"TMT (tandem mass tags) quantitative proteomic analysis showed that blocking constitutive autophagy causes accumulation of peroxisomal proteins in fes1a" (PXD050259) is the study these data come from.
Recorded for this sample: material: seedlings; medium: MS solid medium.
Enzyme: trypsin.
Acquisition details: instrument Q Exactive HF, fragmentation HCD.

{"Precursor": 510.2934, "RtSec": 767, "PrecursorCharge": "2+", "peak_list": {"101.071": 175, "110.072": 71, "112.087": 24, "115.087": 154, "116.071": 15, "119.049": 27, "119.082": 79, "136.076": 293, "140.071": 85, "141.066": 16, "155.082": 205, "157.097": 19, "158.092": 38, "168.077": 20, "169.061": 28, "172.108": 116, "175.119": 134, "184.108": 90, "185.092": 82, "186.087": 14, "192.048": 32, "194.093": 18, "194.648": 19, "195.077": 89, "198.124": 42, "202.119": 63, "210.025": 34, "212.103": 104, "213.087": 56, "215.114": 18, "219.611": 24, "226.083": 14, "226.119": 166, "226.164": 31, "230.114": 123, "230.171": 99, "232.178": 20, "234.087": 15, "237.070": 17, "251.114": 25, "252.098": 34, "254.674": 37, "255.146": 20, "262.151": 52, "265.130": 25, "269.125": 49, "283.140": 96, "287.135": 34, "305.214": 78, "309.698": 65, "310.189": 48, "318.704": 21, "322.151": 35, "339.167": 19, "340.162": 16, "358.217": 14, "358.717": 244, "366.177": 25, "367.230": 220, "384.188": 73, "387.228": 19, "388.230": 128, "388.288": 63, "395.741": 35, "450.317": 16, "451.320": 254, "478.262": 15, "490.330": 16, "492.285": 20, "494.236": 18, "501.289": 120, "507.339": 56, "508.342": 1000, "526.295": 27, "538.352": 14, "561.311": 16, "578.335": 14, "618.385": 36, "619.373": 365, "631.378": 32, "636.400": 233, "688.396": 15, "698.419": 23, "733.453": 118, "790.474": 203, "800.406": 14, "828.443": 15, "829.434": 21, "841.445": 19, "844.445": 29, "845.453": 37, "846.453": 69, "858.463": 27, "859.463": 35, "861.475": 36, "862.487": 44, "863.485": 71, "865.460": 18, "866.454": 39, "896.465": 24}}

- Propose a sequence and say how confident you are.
  QTGPQGK(tmtpro)
Est. probability: 95%
Close rivals: none close

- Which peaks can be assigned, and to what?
  451.320 = y1; 508.342 = y2; 636.400 = y3; 733.453 = y4; 367.230 = y4^2+; 790.474 = y5; 395.741 = y5^2+; 230.114 = b2; 287.135 = b3; 384.188 = b4; 490.330 = y2-18; 618.385 = y3-18; 619.373 = y3-17; 358.717 = y4-17^2+; 387.228 = y5-17^2+; 212.103 = b2-18; 213.087 = b2-17; 269.125 = b3-18; 366.177 = b4-18; 494.236 = b5-18; 101.071 = a1; 202.119 = a2; 501.289 = precursor-18^2+; 155.082 = GP internal; 158.092 = QG-28 internal; 186.087 = QG internal; 198.124 = PQ-28 internal; 226.119 = PQ internal; 283.140 = GPQ internal; 340.162 = GPQG internal; 305.214 = intact tag